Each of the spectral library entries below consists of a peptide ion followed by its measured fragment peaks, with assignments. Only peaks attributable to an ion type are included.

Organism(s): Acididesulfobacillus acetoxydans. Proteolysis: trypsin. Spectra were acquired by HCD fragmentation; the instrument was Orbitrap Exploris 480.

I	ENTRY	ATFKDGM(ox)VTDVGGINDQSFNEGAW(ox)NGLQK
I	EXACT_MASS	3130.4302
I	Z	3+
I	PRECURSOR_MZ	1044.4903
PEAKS
mass=120.08 | y=450 | id=immonium F
mass=129.10 | y=661 | id=y1-H2O
mass=445.28 | y=454 | id=y4
mass=559.32 | y=518 | id=y5
mass=563.28 | y=278 | id=b5
mass=648.30 | y=448 | id=b13^2
mass=761.40 | y=656 | id=y6
mass=866.41 | y=510 | id=b8
mass=889.47 | y=1000 | id=y8
mass=1018.50 | y=601 | id=y9
mass=1082.49 | y=900 | id=b10
mass=1132.54 | y=677 | id=y10
mass=1181.56 | y=882 | id=b11
mass=1279.60 | y=565 | id=y11
mass=1295.59 | y=435 | id=b13
mass=1366.66 | y=590 | id=y12
mass=1408.69 | y=342 | id=b14
Certainty: 90%

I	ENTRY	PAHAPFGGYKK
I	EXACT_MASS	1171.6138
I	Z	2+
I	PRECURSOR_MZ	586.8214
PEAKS
mass=110.07 | y=793 | id=immonium H
mass=120.08 | y=466 | id=immonium F
mass=129.10 | y=965 | id=y1-H2O
mass=130.09 | y=93 | id=y1-NH3
mass=136.08 | y=238 | id=immonium Y
mass=141.10 | y=92 | id=a2
mass=147.11 | y=180 | id=y1
mass=169.10 | y=80 | id=b2
mass=181.11 | y=94 | id=AH-CO internal
mass=209.10 | y=410 | id=AH internal
mass=275.21 | y=153 | id=y2
mass=306.16 | y=281 | id=b3
mass=377.20 | y=244 | id=b4
mass=502.77 | y=300 | id=y9^2
mass=503.27 | y=357 | id=y9^2 isotope
mass=522.24 | y=94 | id=PFGGY internal
mass=538.29 | y=88 | id=y10^2
mass=538.79 | y=110 | id=y10^2 isotope
mass=552.32 | y=108 | id=y5
mass=577.81 | y=89 | id=precursor-H2O^2
mass=578.31 | y=120 | id=precursor-NH3^2
mass=650.33 | y=141 | id=PFGGYK internal
mass=796.44 | y=1000 | id=y7
mass=867.47 | y=430 | id=y8
mass=898.42 | y=123 | id=b9
mass=1004.54 | y=146 | id=y9
Certainty: 99%

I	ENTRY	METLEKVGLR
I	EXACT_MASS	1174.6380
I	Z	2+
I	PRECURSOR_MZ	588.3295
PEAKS
mass=104.05 | y=337 | id=immonium M
mass=175.12 | y=142 | id=y1
mass=187.15 | y=164 | id=TL-CO internal
mass=215.14 | y=76 | id=TL internal
mass=231.10 | y=35 | id=ET internal
mass=233.10 | y=466 | id=a2
mass=243.13 | y=29 | id=LE internal
mass=261.09 | y=527 | id=b2
mass=288.20 | y=25 | id=y2
mass=326.17 | y=41 | id=ETL-H2O internal
mass=344.13 | y=166 | id=b3-H2O
mass=344.18 | y=43 | id=ETL internal
mass=345.23 | y=284 | id=y3
mass=351.22 | y=35 | id=y6^2
mass=362.14 | y=363 | id=b3
mass=407.76 | y=100 | id=y7^2
mass=427.27 | y=19 | id=y4-NH3
mass=444.29 | y=344 | id=y4
mass=447.23 | y=26 | id=a4
mass=449.28 | y=118 | id=y8-H2O^2
mass=457.21 | y=63 | id=b4-H2O
mass=458.29 | y=778 | id=y8^2
mass=475.23 | y=36 | id=b4
mass=513.80 | y=207 | id=y9-H2O^2
mass=522.81 | y=304 | id=y9^2
mass=572.39 | y=537 | id=y5
mass=579.32 | y=280 | id=precursor-H2O^2
mass=586.26 | y=25 | id=b5-H2O
mass=604.27 | y=33 | id=b5
mass=683.42 | y=34 | id=y6-H2O
mass=684.41 | y=45 | id=y6-NH3
mass=701.43 | y=905 | id=y6
mass=813.42 | y=18 | id=b7-H2O
mass=814.52 | y=503 | id=y7
mass=831.43 | y=54 | id=b7
mass=897.56 | y=36 | id=y8-H2O
mass=898.55 | y=48 | id=y8-NH3
mass=915.57 | y=1000 | id=y8
mass=1044.61 | y=337 | id=y9
Certainty: 99%

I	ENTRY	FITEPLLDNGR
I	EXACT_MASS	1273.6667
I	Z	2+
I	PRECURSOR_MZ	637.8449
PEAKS
mass=102.06 | y=29 | id=immonium E
mass=120.08 | y=657 | id=immonium F
mass=175.12 | y=63 | id=y1
mass=183.15 | y=56 | id=PL-CO internal
mass=187.14 | y=27 | id=IT-CO internal
mass=197.13 | y=54 | id=IT-H2O internal
mass=203.10 | y=108 | id=TE-CO internal
mass=211.15 | y=69 | id=PL internal
mass=213.09 | y=34 | id=TE-H2O internal
mass=215.14 | y=37 | id=IT internal
mass=231.10 | y=131 | id=TE internal
mass=232.14 | y=24 | id=y2
mass=233.17 | y=1000 | id=a2
mass=261.16 | y=378 | id=b2
mass=328.15 | y=26 | id=TEP internal
mass=329.16 | y=31 | id=y3-NH3
mass=344.20 | y=145 | id=y6^2
mass=346.18 | y=198 | id=y3
mass=362.21 | y=131 | id=b3
mass=392.72 | y=176 | id=y7^2
mass=461.21 | y=99 | id=y4
mass=473.24 | y=57 | id=b4-H2O
mass=574.29 | y=158 | id=y5
mass=687.38 | y=78 | id=y6
mass=767.41 | y=41 | id=y7-NH3
mass=784.44 | y=944 | id=y7
mass=1014.53 | y=340 | id=y9
Certainty: 99%